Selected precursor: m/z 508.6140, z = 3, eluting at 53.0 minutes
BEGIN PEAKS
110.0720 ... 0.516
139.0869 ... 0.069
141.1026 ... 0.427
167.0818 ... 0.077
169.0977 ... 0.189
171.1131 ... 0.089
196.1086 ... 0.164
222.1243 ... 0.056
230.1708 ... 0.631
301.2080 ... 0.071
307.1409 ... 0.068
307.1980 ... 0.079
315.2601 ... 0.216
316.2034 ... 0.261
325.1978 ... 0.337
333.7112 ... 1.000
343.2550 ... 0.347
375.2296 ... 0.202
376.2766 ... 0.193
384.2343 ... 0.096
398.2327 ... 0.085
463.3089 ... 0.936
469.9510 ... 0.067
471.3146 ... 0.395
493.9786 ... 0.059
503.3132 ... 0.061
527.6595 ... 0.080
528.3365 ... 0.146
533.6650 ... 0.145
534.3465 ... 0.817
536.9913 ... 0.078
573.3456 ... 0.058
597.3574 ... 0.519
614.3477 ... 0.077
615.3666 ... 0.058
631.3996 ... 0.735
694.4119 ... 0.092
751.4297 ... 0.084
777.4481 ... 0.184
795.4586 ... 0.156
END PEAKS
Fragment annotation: int. PA-CO (141.1026), int. PA (169.0977), whole tag (230.1708), y4-H2O++ (307.1980), a1 (315.2601), y4++ (316.2034), b1 (343.2550), y1 (376.2766), y2 (463.3089), b2 (471.3146), b3 (528.3365), y3 (534.3465), b4-H3PO4 (597.3574), y4 (631.3996), b5-H3PO4 (694.4119), b6-H3PO4 (795.4586)
Possible peptides: {"(tmt)-IQGS(ph)PTPASK(tmt)": 0.70, "(tmt)-IQGSPT(ph)PASK(tmt)": 0.30}
Protein match: Caskin-1 (Caskin1, Q6P9K8); Precursor neutral mass: 1522.820 Da

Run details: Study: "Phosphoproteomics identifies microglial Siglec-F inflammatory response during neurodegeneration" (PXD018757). Organism(s): Mus musculus. Sample details: method: TMT labelled, phosphopeptide enrichment, LC-MS/MS. Protein cleavage by trypsin. The data were collected using HCD fragmentation.